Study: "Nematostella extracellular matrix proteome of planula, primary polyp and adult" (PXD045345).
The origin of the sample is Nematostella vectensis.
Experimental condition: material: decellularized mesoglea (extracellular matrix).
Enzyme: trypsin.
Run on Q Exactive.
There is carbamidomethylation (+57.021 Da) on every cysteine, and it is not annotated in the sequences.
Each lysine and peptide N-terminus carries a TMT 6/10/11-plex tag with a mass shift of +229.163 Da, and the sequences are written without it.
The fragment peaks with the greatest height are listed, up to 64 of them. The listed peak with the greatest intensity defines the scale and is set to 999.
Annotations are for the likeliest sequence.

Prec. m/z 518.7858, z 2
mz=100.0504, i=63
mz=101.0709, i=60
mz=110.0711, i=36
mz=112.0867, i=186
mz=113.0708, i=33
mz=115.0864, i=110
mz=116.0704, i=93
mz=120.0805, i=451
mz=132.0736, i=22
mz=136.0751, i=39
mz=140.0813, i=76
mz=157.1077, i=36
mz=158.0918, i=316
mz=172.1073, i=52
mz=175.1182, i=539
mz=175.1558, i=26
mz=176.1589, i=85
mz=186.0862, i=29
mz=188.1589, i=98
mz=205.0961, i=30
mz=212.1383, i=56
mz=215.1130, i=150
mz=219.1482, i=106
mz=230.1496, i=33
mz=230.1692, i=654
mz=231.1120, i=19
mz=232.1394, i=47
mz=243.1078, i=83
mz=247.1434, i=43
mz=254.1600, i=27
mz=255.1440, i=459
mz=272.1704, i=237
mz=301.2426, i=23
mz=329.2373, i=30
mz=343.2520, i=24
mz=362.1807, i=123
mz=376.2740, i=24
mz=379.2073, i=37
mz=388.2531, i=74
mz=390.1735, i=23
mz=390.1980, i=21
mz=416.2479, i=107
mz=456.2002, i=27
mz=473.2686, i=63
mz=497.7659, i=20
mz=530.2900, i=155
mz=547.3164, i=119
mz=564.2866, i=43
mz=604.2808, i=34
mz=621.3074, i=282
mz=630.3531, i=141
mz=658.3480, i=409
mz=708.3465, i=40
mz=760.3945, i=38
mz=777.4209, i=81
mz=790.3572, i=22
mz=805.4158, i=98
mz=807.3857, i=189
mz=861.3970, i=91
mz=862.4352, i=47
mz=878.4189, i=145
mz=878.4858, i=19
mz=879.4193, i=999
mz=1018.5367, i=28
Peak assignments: Imm-Q at 101.0709; Imm-R-NH3 at 112.0867; Imm-F at 120.0805; y1-H2O at 157.1077; y1-NH3 at 158.0918; y1 at 175.1182; y2-NH3 at 215.1130; whole tag at 230.1692; y2 at 232.1394; internal GGQ at 243.1078; y3-NH3 at 362.1807; y3 at 379.2073; a1 at 388.2531; internal GGQF at 390.1735; b1 at 416.2479; b2 at 473.2686; b3 at 530.2900; y5 at 564.2866; y6-NH3 at 604.2808; y6 at 621.3074; a4 at 630.3531; b4 at 658.3480; a5 at 777.4209; b5 at 805.4158; b6 at 862.4352
Best match: WGGQFGR [90%]
Modifications: only the fixed ones
Theoretical neutral mass: 1035.5453 Da
Precursor error: +11.3 ppm
Bonds covered: 6 of 6
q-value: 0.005
Precursor neutral mass: 1035.557 Da
Specificity: one end was not made by the enzyme
Order not fixed by the main ion series: none